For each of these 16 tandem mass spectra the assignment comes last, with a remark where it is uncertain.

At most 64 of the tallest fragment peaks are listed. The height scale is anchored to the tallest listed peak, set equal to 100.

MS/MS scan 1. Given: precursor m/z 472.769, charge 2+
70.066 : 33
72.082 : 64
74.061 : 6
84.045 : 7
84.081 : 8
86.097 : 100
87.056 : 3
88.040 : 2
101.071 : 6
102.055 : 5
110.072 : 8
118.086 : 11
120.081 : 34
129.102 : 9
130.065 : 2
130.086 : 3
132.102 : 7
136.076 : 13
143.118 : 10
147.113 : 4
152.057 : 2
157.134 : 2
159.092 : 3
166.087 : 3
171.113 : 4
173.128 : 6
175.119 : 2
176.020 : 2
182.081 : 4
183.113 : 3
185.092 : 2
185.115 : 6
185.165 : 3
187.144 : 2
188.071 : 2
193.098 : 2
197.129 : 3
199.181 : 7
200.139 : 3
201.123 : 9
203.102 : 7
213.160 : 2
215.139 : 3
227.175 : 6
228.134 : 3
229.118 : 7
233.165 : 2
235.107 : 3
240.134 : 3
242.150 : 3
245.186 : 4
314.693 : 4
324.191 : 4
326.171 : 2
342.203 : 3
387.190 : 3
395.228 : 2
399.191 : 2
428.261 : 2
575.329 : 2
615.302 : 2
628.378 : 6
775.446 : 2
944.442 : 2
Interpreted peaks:
- 118.086: y1
- 229.118: b2
- 342.203: b3
- 615.302: b6
- 324.191: b3-H2O
- 395.228: b4-H2O
- 102.055: a1
- 201.123: a2
- 185.165: int(VL-CO)
- 213.160: int(VL)
- 387.190: int(LASD)
- 72.082: imm. V
- 84.045: imm. E-H2O
- 86.097: imm. L/I
- 88.040: imm. D
Proposed peptide: EVLASDLVV - 25%
Neutral mass: 943.523 Da

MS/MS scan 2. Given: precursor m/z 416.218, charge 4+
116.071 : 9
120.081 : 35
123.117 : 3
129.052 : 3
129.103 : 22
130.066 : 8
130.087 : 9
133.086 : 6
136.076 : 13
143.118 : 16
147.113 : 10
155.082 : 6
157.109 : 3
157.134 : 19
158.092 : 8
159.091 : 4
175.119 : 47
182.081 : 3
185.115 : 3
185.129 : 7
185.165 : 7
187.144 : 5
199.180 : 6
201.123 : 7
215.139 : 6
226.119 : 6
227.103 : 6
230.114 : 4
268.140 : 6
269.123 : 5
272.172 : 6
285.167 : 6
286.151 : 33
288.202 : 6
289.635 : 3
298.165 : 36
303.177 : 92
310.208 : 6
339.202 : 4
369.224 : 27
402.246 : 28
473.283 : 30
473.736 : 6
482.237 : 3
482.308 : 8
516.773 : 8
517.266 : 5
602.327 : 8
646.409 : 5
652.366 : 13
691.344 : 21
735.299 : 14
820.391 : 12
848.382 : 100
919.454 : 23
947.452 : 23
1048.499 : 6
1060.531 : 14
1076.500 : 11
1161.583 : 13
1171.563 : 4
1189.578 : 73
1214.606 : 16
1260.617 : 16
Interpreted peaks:
- 175.119: y1
- 303.177: y2
- 402.246: y3
- 473.283: y4
- 602.327: y5
- 185.129: b2
- 848.382: b8
- 947.452: b9
- 1060.531: b10
- 1189.578: b11
- 1260.617: b12
- 157.109: y1-H2O
- 158.092: y1-NH3
- 285.167: y2-H2O
- 286.151: y2-NH3
- 482.237: y8-H2O++
- 1171.563: b11-H2O
- 157.134: a2
- 820.391: a8
- 919.454: a9
- 1161.583: a11
- 226.119: int(QP)
- 230.114: int(TQ)
- 339.202: int(QPL)
Proposed peptide: LAGTQPLEVLEAVQR, carrying a calcium ion in place of two protons (+37.947 Da) at an undetermined site - 90%
Protein match: Ubiquitin-like modifier-activating enzyme 1 (Uba1, Q02053) | Neutral mass: 1660.843 Da

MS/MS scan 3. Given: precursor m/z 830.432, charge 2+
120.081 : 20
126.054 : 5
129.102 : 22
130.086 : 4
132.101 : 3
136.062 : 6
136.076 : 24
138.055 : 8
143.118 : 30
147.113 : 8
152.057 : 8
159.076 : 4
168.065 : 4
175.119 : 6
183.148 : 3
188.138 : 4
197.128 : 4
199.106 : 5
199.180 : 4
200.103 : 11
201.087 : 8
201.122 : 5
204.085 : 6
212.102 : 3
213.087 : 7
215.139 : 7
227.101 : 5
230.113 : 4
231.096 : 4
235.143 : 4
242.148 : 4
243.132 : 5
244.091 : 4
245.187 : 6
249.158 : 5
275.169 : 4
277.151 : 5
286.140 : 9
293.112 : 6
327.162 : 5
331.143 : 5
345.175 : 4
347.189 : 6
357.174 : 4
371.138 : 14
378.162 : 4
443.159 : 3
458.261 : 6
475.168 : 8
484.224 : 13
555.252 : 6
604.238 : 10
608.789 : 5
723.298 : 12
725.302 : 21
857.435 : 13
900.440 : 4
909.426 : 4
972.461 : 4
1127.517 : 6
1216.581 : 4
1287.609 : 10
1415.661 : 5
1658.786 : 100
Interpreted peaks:
- 132.101: y1
- 245.187: y2
- 900.440: b10
- 1216.581: b14
- 608.789: b14++
- 1287.609: b15
- 1415.661: b16
- 1127.517: b13-H2O
Proposed peptide: TKGDTPASAASTGAAQII - 75%
Neutral mass: 1658.849 Da

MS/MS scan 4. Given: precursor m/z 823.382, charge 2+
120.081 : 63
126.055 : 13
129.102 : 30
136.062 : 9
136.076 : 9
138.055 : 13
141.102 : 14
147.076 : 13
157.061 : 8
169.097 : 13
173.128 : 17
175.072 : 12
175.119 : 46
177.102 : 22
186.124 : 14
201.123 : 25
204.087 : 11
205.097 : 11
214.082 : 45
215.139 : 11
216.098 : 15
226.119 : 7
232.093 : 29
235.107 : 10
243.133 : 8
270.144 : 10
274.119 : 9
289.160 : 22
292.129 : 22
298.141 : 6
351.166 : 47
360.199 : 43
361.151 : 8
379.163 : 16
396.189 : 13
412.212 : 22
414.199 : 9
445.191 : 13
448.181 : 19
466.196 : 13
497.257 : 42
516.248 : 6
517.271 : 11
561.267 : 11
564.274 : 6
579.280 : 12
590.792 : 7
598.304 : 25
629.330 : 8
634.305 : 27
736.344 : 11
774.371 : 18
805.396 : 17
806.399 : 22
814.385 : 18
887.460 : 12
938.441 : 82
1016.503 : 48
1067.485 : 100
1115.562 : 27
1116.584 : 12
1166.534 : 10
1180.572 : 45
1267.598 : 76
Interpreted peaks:
- 175.119: y1
- 289.160: y2
- 360.199: y3
- 497.257: y4
- 598.304: y5
- 412.212: y7++
- 938.441: y8
- 1067.485: y9
- 1180.572: y10
- 590.792: y10++
- 1267.598: y11
- 634.305: y11++
- 736.344: y13++
- 175.072: b2
- 232.093: b3
- 379.163: b4
- 466.196: b5
- 579.280: b6
- 805.396: y7-H2O
- 806.399: y7-NH3
- 157.061: b2-H2O
- 214.082: b3-H2O
- 361.151: b4-H2O
- 448.181: b5-H2O
- 561.267: b6-H2O
- 147.076: a2
- 351.166: a4
- 814.385: precursor-H2O++
- 173.128: int(SL-CO)
- 177.102: int(GF-CO)
- 201.123: int(SL)
- 205.097: int(GF)
- 215.139: int(LE-CO)
- 226.119: int(PQ)
- 235.107: int(FS)
- 243.133: int(LE)
- 274.119: int(SGF-H2O)
- 292.129: int(SGF)
- 445.191: int(SLED)
- 120.081: imm. F
Proposed peptide: SSGFSLEDPQTHANR - 99%
Modifications: none | Backbone bonds with an ion: 12 of 14 | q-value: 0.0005 | Protein match: Heat shock protein HSP 90-alpha (Hsp90aa1, P07901) | Neutral mass: 1644.749 Da

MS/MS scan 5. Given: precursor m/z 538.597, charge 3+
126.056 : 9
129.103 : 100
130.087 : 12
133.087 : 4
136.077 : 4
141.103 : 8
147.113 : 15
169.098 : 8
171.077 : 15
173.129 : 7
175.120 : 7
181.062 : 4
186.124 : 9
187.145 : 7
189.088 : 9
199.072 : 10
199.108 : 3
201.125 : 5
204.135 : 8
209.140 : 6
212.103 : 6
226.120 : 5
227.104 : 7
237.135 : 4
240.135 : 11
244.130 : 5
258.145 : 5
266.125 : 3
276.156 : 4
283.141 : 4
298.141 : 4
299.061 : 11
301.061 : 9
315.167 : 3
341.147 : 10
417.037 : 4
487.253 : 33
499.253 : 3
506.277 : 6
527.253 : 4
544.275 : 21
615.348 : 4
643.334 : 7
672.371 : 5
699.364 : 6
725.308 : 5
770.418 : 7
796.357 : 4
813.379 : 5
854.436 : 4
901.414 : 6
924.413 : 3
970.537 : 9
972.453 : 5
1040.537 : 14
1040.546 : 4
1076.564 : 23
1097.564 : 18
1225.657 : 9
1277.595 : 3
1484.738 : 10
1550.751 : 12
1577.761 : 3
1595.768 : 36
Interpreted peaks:
- 147.113: y1
- 276.156: y2
- 487.253: y4
- 244.130: y4++
- 672.371: y5
- 1097.564: y9
- 1225.657: y10
- 699.364: y12++
- 1484.738: y13
- 129.103: y1-H2O
- 130.087: y1-NH3
- 258.145: y2-H2O
- 854.436: y7-NH3
- 199.072: b2-H2O
- 725.308: b7-H2O
- 796.357: b8-H2O
- 924.413: b9-H2O
- 189.088: a2
- 298.141: int(PEA)
- 341.147: int(PNE)
Proposed peptide: ESGDKPEAQK(+57.02)PNEK - 70%
Neutral mass: 1612.769 Da

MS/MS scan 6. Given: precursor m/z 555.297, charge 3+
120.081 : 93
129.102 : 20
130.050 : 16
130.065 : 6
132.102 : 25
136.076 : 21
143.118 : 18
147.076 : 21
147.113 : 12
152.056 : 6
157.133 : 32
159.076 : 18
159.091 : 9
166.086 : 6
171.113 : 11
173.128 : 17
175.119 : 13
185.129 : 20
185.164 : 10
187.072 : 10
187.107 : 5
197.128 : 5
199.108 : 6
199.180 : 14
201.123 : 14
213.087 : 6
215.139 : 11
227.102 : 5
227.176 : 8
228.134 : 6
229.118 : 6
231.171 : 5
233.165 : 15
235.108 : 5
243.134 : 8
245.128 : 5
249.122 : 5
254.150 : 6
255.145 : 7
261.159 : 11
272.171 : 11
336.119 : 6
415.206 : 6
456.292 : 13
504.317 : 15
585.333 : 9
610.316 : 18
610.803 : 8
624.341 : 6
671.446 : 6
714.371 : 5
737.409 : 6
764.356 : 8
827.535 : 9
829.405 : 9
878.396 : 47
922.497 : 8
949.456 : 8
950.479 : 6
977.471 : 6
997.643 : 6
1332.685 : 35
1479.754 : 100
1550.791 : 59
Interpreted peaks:
- 175.119: y1
- 272.171: y2
- 456.292: y4
- 585.333: y5
- 1332.685: y12
- 1479.754: y13
- 1550.791: y14
- 185.129: b2
- 255.145: y2-NH3
- 157.133: a2
- 228.134: int(LN)
- 233.165: int(FL-CO)
- 261.159: int(FL)
- 120.081: imm. F
Proposed peptide: LAFLNVQAAEEALPR, carrying a sodium ion in place of a proton (+21.982 Da) at an undetermined site - 90%
Protein match: Glycerol-3-phosphate dehydrogenase, mitochondrial (Gpd2, Q64521) | Neutral mass: 1662.869 Da

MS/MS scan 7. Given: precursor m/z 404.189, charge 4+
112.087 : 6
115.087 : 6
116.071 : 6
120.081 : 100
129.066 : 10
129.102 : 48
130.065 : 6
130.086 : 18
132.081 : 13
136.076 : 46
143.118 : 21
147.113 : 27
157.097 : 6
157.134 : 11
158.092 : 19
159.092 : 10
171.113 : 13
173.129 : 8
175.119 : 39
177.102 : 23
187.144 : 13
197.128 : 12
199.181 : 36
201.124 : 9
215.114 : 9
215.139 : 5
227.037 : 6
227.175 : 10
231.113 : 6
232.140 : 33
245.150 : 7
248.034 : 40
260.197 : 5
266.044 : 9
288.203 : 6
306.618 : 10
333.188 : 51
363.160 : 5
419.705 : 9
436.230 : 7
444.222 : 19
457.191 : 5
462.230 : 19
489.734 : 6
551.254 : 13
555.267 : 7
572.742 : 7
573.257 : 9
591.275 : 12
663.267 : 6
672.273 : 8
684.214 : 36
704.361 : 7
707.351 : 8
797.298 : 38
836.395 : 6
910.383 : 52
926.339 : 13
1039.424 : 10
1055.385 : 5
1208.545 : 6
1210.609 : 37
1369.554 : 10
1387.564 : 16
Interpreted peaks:
- 175.119: y1
- 232.140: y2
- 333.188: y3
- 462.230: y4
- 591.275: y5
- 704.361: y6
- 572.742: y10++
- 1387.564: y13
- 227.175: b2
- 910.383: b9
- 158.092: y1-NH3
- 215.114: y2-NH3
- 444.222: y4-H2O
- 573.257: y5-H2O
- 1369.554: y13-H2O
- 199.181: a2
- 112.087: imm. R-NH3
Proposed peptide: ILGADTSVDLEETGR with a calcium ion in place of two protons (+37.947 Da); the site is not settled - 90%
Protein match: ATP synthase F(1) complex subunit alpha, mitochondrial (Atp5f1a, Q03265) | Neutral mass: 1612.727 Da

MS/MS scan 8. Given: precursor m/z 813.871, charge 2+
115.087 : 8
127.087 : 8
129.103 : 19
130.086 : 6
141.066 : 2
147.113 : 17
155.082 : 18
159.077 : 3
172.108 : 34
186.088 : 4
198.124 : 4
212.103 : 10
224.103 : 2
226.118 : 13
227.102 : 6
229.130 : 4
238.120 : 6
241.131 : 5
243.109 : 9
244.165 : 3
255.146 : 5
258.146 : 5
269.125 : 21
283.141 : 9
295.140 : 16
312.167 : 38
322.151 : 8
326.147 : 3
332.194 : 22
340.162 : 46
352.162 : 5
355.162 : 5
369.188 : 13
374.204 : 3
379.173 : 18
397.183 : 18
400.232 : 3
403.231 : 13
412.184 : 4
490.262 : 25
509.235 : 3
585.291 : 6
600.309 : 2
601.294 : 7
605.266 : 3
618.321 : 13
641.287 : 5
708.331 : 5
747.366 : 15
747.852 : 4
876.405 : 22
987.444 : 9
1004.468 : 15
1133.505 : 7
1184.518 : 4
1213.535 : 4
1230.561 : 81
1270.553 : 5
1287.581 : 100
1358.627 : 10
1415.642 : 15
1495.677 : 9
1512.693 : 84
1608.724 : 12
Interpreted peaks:
- 147.113: y1
- 332.194: y3
- 403.231: y4
- 490.262: y5
- 618.321: y6
- 747.366: y7
- 876.405: y8
- 1004.468: y9
- 1133.505: y10
- 1230.561: y11
- 1287.581: y12
- 1358.627: y13
- 1415.642: y14
- 708.331: y14++
- 1512.693: y15
- 212.103: b3
- 269.125: b4
- 340.162: b5
- 397.183: b6
- 129.103: y1-H2O
- 130.086: y1-NH3
- 258.146: y2-NH3
- 600.309: y6-H2O
- 601.294: y6-NH3
- 987.444: y9-NH3
- 1213.535: y11-NH3
- 1270.553: y12-NH3
- 1495.677: y15-NH3
- 747.852: y15-H2O++
- 322.151: b5-H2O
- 379.173: b6-H2O
- 605.266: b8-H2O
- 241.131: a4
- 312.167: a5
- 369.188: a6
- 127.087: int(GP-CO)
- 141.066: int(SA-H2O)
- 155.082: int(GP)
- 159.077: int(SA)
- 186.088: int(GQ)
- 226.118: int(PGA)
- 227.102: int(PE)
- 283.141: int(GPGA)
- 355.162: int(PEQ)
- 412.184: int(GPEQ)
- 509.235: int(PGAGPE)
Proposed peptide: GGPGAGPEQEEQSAGQK - 99%
Modifications: none | Backbone bonds with an ion: 14 of 16 | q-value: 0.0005 | Protein match: Hypoxia up-regulated protein 1 (Hyou1, Q9JKR6) | Neutral mass: 1625.727 Da

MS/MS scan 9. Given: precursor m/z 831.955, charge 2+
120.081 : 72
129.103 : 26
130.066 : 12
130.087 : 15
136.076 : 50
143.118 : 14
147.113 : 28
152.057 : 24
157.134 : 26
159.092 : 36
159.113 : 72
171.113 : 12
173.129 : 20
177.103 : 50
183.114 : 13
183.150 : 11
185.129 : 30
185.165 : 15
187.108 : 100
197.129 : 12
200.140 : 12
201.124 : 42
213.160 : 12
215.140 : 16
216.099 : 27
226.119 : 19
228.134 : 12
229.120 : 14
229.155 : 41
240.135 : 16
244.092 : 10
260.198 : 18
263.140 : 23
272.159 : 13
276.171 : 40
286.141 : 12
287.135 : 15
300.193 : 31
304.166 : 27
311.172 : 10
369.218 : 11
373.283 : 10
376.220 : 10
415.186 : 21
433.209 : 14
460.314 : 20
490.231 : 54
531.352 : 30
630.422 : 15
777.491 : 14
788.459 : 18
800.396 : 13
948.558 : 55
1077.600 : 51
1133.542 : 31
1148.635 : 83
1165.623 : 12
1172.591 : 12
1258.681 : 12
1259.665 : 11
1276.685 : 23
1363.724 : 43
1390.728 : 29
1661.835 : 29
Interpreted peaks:
- 147.113: y1
- 260.198: y2
- 373.283: y3
- 460.314: y4
- 531.352: y5
- 630.422: y6
- 777.491: y7
- 948.558: y9
- 1077.600: y10
- 1148.635: y11
- 1276.685: y12
- 1363.724: y13
- 187.108: b2
- 300.193: b3
- 129.103: y1-H2O
- 130.087: y1-NH3
- 1258.681: y12-H2O
- 1259.665: y12-NH3
- 369.218: b4-H2O
- 159.113: a2
- 143.118: int(VA-CO)
- 171.113: int(VA)
- 173.129: int(LS-CO)
- 183.114: int(LS-H2O)
- 185.165: int(VL-CO)
- 201.124: int(LS)
- 213.160: int(VL)
- 216.099: int(SQ)
- 272.159: int(ASL)
- 287.135: int(SQA)
- 120.081: imm. F
Proposed peptide: SVLSQAEGNFVASLIK - 99%
Modifications: none | Backbone bonds with an ion: 13 of 15 | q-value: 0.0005 | Protein match: Lithostathine-1 (Reg1, P43137) | Neutral mass: 1661.895 Da

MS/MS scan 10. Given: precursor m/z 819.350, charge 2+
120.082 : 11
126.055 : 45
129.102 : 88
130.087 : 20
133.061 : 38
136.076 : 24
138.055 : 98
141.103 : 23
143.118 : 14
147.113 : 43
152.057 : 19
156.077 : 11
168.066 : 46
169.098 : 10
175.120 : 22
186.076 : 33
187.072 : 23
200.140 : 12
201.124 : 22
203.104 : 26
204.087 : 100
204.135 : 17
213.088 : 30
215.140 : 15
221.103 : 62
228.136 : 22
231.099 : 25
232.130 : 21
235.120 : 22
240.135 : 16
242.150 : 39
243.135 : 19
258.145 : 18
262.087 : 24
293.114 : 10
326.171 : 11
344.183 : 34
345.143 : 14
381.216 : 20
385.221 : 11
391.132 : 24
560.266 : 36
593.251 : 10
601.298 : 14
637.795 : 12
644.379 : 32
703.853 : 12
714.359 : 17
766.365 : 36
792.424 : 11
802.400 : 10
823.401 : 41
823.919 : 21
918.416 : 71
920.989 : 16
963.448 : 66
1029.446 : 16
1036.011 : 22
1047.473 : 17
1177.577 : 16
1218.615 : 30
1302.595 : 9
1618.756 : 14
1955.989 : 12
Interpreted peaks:
- 147.113: y1
- 204.135: y2
- 560.266: y6
- 918.416: y10
- 1047.473: y11
- 262.087: b2
- 391.132: b3
- 129.102: y1-H2O
- 130.087: y1-NH3
- 1029.446: y11-H2O
Proposed peptide: M(+15.99)NESLEPSSSPGSN(+0.98)GK - 80%
Neutral mass: 1636.685 Da

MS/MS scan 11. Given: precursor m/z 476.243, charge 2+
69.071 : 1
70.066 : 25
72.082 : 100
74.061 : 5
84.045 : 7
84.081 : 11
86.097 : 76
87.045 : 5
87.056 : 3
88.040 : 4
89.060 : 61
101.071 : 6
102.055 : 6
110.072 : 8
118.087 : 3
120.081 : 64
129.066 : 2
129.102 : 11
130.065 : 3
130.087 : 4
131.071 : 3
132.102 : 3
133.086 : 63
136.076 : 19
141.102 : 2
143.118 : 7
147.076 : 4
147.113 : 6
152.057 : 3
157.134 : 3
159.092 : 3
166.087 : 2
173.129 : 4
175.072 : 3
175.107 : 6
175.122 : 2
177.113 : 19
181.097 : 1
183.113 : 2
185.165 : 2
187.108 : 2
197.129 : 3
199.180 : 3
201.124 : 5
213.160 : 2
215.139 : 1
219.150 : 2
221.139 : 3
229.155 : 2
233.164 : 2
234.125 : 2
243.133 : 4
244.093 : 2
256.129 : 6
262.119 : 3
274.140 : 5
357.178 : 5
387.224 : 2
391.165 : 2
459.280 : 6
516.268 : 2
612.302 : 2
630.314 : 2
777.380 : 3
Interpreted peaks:
- 175.107: y2
- 175.072: b2
- 274.140: b3
- 387.224: b4
- 516.268: b5
- 630.314: b6
- 777.380: b7
- 256.129: b3-H2O
- 612.302: b6-H2O
- 147.076: a2
- 185.165: int(VL-CO)
- 187.108: int(SV)
- 213.160: int(VL)
- 215.139: int(LE-CO)
- 234.125: int(NF-CO)
- 243.133: int(LE)
- 244.093: int(EN)
- 262.119: int(NF)
- 357.178: int(LEN)
- 391.165: int(ENF)
- 72.082: imm. V
- 84.045: imm. E-H2O
- 86.097: imm. L/I
- 87.056: imm. N
- 102.055: imm. E
- 120.081: imm. F
Proposed peptide: SSVLENFVG - 70%
Neutral mass: 950.471 Da

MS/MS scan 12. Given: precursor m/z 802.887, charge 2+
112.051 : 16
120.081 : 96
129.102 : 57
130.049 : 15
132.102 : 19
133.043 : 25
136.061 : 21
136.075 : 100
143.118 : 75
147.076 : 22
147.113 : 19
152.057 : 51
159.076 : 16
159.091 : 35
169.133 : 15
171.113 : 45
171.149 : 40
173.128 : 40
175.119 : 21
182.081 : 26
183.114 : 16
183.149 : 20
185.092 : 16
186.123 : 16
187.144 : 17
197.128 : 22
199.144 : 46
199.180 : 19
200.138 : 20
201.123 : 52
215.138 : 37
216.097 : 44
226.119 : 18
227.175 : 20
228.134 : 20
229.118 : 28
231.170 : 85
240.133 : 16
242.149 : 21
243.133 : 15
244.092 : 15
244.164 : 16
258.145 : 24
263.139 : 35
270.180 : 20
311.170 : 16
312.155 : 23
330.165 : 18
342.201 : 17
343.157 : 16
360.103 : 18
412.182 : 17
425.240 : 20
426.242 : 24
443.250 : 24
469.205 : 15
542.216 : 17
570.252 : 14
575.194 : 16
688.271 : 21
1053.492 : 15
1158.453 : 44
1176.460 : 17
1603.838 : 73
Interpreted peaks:
- 132.102: y1
- 231.170: y2
- 216.097: b2
- 575.194: b5
- 688.271: b6
- 1176.460: b12
- 1158.453: b12-H2O
Proposed peptide: SQDDEIGDGTTGVVVL - 90%
Modifications: none | Backbone bonds with an ion: 6 of 15 | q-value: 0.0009 | Protein match: T-complex protein 1 subunit epsilon (Cct5, P80316) | Neutral mass: 1603.759 Da

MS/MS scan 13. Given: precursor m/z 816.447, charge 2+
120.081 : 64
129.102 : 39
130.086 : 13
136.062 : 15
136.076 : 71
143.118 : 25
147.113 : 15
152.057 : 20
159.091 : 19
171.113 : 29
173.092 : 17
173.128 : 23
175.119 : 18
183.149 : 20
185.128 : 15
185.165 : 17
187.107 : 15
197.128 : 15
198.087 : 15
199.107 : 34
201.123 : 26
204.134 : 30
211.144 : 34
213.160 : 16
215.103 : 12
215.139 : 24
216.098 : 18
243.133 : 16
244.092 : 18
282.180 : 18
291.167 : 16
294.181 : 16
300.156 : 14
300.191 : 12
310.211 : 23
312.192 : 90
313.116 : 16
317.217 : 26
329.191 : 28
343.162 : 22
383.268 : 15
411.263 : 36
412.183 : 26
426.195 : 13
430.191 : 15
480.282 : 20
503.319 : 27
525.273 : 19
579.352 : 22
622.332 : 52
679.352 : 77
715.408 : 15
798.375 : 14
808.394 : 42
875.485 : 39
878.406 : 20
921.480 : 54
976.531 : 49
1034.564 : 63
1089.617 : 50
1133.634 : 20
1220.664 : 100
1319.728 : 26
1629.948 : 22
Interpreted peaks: nothing assigned
Proposed peptide: no confident match
Neutral mass: 1630.879 Da

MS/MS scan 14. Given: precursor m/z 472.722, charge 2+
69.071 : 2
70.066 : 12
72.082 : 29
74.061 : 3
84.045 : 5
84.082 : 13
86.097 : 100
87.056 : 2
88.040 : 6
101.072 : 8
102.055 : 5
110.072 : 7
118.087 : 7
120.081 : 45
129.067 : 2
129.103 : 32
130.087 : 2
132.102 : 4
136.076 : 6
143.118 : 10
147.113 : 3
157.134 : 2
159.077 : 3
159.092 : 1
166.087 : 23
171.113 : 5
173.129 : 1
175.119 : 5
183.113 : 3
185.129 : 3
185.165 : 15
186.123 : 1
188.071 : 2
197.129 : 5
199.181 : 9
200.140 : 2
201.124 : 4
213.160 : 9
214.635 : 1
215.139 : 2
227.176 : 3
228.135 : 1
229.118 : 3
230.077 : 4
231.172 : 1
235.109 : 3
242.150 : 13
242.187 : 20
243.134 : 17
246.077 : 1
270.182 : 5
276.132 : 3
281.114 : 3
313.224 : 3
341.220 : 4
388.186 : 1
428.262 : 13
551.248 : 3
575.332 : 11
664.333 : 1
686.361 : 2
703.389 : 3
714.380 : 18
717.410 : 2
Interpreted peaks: nothing assigned
Proposed peptide: unknown
Neutral mass: 943.429 Da

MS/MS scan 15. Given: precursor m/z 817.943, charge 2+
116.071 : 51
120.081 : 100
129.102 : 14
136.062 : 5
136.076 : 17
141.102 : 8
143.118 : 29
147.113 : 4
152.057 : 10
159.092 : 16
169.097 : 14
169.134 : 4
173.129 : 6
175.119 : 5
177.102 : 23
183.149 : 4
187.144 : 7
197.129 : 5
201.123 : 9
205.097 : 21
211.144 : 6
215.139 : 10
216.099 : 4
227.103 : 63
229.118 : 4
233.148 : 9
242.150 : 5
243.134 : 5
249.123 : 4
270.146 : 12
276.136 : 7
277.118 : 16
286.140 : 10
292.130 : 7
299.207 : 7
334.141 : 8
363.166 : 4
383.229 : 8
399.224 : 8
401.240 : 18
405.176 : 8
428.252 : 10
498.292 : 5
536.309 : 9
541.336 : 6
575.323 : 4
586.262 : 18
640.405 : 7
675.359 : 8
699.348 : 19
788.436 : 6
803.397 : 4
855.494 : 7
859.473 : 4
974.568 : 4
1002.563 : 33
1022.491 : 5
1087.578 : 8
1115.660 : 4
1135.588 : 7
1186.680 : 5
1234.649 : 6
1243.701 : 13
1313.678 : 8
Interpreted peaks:
- 116.071: y1
- 299.207: b2
- 428.252: b3
- 541.336: b4
- 640.405: b5
- 855.494: b7
- 1002.563: b8
- 1115.660: b9
- 1186.680: b10
- 1243.701: b11
- 227.103: y2-H2O
- 143.118: a1
- 974.568: a8
- 173.129: int(VT-CO)
- 177.102: int(GF-CO)
- 201.123: int(VT)
- 205.097: int(GF)
- 215.139: int(EI-CO)
- 216.099: int(TN)
- 242.150: int(LAG)
- 243.134: int(EI)
- 249.123: int(FE-CO)
- 276.136: int(AGF)
- 277.118: int(FE)
- 334.141: int(GFE)
- 363.166: int(TNF)
- 405.176: int(AGFE)
- 120.081: imm. F
Proposed peptide: (+57.02)-LKEIVTNFLAGFEP - 65%; LK(+57.02)EIVTNFLAGFEP - 5%
The site of the modification is ambiguous.
Neutral mass: 1633.871 Da

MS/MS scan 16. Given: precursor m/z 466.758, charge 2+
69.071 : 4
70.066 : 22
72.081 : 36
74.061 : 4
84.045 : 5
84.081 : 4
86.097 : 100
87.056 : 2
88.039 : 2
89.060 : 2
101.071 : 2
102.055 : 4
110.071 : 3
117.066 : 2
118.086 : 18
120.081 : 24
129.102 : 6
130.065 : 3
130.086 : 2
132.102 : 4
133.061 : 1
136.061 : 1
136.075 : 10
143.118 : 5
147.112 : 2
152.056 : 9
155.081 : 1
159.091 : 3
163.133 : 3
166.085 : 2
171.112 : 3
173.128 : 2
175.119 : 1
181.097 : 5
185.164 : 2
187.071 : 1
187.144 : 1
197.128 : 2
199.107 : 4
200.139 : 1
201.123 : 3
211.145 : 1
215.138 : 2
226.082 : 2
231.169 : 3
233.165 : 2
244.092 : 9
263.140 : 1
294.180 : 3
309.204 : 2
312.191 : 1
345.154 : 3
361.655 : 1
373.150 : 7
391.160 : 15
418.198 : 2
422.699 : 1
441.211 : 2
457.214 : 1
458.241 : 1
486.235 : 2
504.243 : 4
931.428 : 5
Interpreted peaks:
- 118.086: y1
- 231.169: y2
- 244.092: b2
- 391.160: b3
- 504.243: b4
- 226.082: b2-H2O
- 373.150: b3-H2O
- 486.235: b4-H2O
- 102.055: a1
- 458.241: precursor-NH3++
- 171.112: int(PT-CO)
- 181.097: int(PT-H2O)
- 187.144: int(TI-CO)
- 197.128: int(TI-H2O)
- 199.107: int(PT)
- 211.145: int(IP)
- 215.138: int(TI)
- 294.180: int(IPT-H2O)
- 312.191: int(IPT)
- 70.066: imm. P
- 72.081: imm. V
- 74.061: imm. T
- 84.045: imm. E-H2O
- 86.097: imm. L/I
- 87.056: imm. N
- 120.081: imm. F
Proposed peptide: ENFIPTIV - 95%
Modifications: none | Backbone bonds with an ion: 5 of 7 | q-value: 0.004 | Protein match: Cytoplasmic dynein 1 heavy chain 1 (Dync1h1, Q9JHU4) | Neutral mass: 931.501 Da

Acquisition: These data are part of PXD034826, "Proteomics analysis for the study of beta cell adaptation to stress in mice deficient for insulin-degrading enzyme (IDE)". Sample organism: Mus musculus. Proteolysis was carried out with trypsin. These spectra were measured on timsTOF. These are deconvoluted peaks, so an ion of higher charge, the precursor included, can appear at its 1+ m/z.